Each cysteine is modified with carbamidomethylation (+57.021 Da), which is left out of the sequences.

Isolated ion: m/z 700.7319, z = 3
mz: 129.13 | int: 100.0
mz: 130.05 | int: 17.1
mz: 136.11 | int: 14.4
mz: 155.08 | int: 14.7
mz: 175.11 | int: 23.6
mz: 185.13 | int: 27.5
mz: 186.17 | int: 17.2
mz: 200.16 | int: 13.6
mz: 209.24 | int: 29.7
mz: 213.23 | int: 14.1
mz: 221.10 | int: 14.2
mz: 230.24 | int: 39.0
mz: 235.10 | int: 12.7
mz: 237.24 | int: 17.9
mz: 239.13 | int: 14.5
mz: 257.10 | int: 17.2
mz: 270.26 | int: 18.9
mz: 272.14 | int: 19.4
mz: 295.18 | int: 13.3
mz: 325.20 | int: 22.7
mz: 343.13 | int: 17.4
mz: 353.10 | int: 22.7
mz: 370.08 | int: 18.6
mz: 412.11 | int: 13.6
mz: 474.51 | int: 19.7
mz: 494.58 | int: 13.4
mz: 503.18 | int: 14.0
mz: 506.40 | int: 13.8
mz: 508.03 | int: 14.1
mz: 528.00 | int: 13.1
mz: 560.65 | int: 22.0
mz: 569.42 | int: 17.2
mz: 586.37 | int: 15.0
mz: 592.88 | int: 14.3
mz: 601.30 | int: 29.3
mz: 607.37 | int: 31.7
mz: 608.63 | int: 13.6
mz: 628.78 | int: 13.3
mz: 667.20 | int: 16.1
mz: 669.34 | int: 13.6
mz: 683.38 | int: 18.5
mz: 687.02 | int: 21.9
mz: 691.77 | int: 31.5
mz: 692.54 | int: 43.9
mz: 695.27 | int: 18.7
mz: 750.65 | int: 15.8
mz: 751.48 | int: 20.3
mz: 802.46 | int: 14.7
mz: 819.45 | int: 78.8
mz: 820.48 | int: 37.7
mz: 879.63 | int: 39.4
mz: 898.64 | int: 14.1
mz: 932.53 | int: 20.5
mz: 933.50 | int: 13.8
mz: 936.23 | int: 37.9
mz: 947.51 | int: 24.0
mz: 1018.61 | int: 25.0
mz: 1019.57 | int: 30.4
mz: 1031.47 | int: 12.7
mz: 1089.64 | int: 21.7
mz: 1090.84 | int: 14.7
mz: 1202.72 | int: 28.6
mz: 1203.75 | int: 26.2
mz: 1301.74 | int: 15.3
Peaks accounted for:
m/z 175.11: y1
m/z 607.37: y5
m/z 819.45: y7
m/z 947.51: y8
m/z 474.51: y8++
m/z 1018.61: y9
m/z 1089.64: y10
m/z 1202.72: y11
m/z 1301.74: y12
m/z 687.02: y13++
m/z 879.63: y17++
m/z 936.23: y18++
m/z 230.24: b2
m/z 343.13: b3
m/z 898.64: b9
m/z 506.40: b10++
m/z 802.46: y7-NH3
m/z 592.88: y11-H2O++
m/z 325.20: b3-H2O
m/z 136.11: immonium Y
m/z 820.48: y7 M+1
m/z 1090.84: y10 M+1
m/z 1203.75: y11 M+1
Candidate: TKLAGEQAVLAAKPDAYVVR
Chance of being right: 0.99
Close rivals: n/a
Modifications: none; Theoretical neutral mass: 2099.1739 Da; Mass error: -0.0 ppm; Intensity explained: 42%; From protein: dTDP-4-dehydrorhamnose reductase (rmlD, A0QTF8); Location: 160-179; Neutral mass: 2099.174 Da

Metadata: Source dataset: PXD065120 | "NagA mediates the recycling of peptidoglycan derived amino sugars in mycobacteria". Taxon: Mycolicibacterium smegmatis. Recorded for this sample: material: whole cells; medium: Middlebrook 7H9; time: mid-exponential phase (OD600 0.8); genotype: nagA deletion mutant. Proteolysis was carried out with trypsin. Recorded on Orbitrap Fusion. MS2 resolution: low (0.5 m/z tolerance).